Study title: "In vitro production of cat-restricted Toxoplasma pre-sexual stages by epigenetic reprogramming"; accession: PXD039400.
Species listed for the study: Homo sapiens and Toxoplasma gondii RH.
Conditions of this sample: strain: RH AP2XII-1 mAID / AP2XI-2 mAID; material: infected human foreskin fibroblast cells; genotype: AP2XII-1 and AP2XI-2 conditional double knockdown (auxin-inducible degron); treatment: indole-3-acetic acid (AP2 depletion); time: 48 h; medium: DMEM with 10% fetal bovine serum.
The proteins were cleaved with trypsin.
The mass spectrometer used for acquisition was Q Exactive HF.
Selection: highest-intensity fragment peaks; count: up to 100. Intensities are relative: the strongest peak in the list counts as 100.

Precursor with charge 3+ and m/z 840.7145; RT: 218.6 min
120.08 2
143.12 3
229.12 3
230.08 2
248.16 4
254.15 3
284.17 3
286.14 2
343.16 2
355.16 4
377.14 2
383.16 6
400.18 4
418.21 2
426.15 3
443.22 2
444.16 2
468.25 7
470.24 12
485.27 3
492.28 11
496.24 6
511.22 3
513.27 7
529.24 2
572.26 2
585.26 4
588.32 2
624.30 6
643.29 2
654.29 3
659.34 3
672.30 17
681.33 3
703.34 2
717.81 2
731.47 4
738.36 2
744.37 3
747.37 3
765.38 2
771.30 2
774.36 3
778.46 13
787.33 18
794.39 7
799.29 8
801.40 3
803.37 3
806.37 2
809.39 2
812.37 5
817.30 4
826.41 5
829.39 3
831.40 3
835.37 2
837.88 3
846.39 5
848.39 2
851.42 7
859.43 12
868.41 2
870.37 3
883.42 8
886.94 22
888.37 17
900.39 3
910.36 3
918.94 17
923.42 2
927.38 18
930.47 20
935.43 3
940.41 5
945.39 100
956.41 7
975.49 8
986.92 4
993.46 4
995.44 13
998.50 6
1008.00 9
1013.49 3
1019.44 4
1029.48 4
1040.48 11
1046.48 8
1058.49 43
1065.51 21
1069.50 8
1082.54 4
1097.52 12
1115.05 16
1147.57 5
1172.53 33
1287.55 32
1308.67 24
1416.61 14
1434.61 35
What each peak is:
284.17  y2+ +HK
470.24  y4+ +GE
585.26  y5+ +D
672.30  y6+ +S
787.33  y7+ +D
888.37  y8+ +T
945.39  y9+ +G
1058.49  y10+ +L
1172.53  y11+ +N
1287.55  y12+ +D
1434.61  y13+ +F
717.81  y13++
774.36  y14++ +L
846.39  y16++ +SG
940.41  y18++ +GM
286.14  b3+ +GLD
400.18  b4+ +N
513.27  b5+ +L
829.39  b8+ +QGM
654.29  y6-H2O+
870.37  y8-H2O+
927.38  y9-H2O+
1040.48  y10-H2O+
1416.61  y13-H2O+
837.88  y16-NH3++
995.44  y19-H2O++
383.16  b4-NH3+
496.24  b5-NH3+
624.30  b6-NH3+
681.33  b7-NH3+
812.37  b8-NH3+
956.41  b10-NH3+
1069.50  b11-NH3+
143.12  a2+
485.27  a5+
229.12  int. LD
230.08  int. DN
343.16  int. LDN
377.14  int. FDN
120.08  Imm-F
Sequence: GLDNLQGMSGLFDNLGTDSDGEHK (confidence 99%)
Formula: C104H162N30O41S; Calculated mass: 2519.1234 Da; Precursor mass error: -0.7 ppm; Bond coverage: 17 of 23; Measured neutral mass: 2519.122 Da; Order not shown by the fragments: G1-D3, G7-M8, S9-G10, G21-E22, H23-K24